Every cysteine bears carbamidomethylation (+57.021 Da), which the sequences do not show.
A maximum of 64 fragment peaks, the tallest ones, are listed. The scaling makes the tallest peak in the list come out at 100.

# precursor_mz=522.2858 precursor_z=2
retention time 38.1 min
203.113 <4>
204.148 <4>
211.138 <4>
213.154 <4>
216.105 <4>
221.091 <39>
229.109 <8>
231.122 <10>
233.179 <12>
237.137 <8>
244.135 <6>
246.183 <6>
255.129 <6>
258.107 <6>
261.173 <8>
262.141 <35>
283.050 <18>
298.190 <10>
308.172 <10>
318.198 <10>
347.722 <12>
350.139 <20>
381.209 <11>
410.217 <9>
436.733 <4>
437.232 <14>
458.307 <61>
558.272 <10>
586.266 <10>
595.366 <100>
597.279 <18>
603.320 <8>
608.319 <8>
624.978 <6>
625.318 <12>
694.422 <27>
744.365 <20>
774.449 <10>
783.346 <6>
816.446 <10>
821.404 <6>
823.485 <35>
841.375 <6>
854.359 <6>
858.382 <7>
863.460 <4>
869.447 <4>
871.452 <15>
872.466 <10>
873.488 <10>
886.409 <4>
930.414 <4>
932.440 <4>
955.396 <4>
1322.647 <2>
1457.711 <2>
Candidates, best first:
* GYEVHGILR | 98%
PTMs: none
Intensity explained: 46%
Backbone bonds with an ion: 5 of 8
Precursor neutral mass: 1042.557 Da
Order not fixed by the main ion series: G1-Y2, G6-L8
Peak assignments: 458.307 is y4 | 595.366 is y5 | 298.190 is y5++ | 694.422 is y6 | 347.722 is y6++ | 823.485 is y7 | 221.091 is b2 | 350.139 is b3 | 586.266 is b5 | 869.447 is b8 | 308.172 is internal HGI

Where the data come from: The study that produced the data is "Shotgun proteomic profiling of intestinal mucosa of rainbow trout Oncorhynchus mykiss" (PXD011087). Species sampled: Oncorhynchus mykiss. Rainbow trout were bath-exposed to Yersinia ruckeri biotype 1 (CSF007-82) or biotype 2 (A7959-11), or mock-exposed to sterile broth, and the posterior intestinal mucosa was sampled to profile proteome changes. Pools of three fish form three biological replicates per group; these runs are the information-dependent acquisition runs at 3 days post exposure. Posterior intestinal mucosa scraped, pooled from 3 fish, lysed in urea/thiourea/CHAPS buffer, FASP digestion with trypsin/Lys-C, iRT peptides spiked; microflow C18 LC on TripleTOF 5600+, information-dependent acquisition (Top-40) for library, SWATH for quantification. The sample: material: posterior intestinal mucosa; treatment: Yersinia ruckeri biotype 1 (CSF007-82) bath exposure; time: 3 days post exposure; extract: FASP tryptic digest. Protease used: trypsin. Spectra from TripleTOF 5600.